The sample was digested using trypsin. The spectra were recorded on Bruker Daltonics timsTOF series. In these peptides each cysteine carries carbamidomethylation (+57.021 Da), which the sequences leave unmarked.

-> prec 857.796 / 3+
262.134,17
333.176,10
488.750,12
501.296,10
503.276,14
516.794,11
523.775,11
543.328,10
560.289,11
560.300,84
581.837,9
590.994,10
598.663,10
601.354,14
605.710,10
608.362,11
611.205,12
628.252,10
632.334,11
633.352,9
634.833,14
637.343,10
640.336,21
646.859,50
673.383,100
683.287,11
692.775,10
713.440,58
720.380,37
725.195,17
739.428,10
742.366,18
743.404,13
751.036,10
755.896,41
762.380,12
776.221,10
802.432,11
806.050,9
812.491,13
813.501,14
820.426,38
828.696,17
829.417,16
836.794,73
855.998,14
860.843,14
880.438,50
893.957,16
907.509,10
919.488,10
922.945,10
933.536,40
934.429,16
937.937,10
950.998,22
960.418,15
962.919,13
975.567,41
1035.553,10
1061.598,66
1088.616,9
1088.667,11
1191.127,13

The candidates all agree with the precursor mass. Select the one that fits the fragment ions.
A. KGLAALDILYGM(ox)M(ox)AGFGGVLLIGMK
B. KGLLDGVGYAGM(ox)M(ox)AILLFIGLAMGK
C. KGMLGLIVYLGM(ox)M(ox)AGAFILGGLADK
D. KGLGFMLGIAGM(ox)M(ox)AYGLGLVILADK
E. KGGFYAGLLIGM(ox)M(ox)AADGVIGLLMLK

C, which is KGMLGLIVYLGM(ox)M(ox)AGAFILGGLADK.

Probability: 0.99
Marked peaks: y3+ (333.176), y5+ (503.276), y6+ (560.300), y13++ (640.336), b12++ (646.859), y7+ (673.383), b7+ (713.440), b13++ (720.380), y15++ (742.366), b14++ (755.896), b8+ (812.491), y17++ (880.438), y9+ (933.536), b9+ (975.567), y11+ (1061.598), b10+ (1088.667)